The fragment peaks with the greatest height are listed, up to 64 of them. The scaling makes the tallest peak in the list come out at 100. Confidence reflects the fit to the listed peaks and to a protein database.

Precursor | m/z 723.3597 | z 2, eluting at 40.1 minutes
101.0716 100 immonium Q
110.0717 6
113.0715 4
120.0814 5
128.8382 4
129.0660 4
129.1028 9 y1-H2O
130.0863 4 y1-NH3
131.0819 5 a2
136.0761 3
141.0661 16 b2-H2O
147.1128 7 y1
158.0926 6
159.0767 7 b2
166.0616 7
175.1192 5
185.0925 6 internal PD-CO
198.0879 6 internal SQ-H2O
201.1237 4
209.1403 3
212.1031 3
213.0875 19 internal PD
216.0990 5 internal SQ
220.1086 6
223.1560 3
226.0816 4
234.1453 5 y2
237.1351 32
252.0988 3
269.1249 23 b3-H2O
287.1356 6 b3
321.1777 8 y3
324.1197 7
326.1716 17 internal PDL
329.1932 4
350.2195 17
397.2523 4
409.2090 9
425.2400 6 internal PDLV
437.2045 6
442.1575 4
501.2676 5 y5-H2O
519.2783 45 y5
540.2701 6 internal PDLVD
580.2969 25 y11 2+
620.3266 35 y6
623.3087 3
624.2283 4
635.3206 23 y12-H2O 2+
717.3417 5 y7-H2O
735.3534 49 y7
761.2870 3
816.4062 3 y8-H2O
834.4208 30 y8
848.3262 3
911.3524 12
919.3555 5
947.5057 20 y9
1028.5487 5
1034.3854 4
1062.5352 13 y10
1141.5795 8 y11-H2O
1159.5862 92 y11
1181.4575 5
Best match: ASQPDLVDTPTSSK
Match probability: 99%
Formula: C60H100N16O25; Theoretical neutral mass: 1444.7046 Da; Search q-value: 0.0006; Organism: Homo sapiens; Neutral mass: 1444.705 Da; Order taken from the database: A1-S2, P10-T11

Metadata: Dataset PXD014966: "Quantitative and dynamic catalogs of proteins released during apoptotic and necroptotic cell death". The sample was sourced from Homo sapiens. The sample: time: 7 h; method: label-free. The protein sample was treated with trypsin for digestion. Ions fragmented via HCD.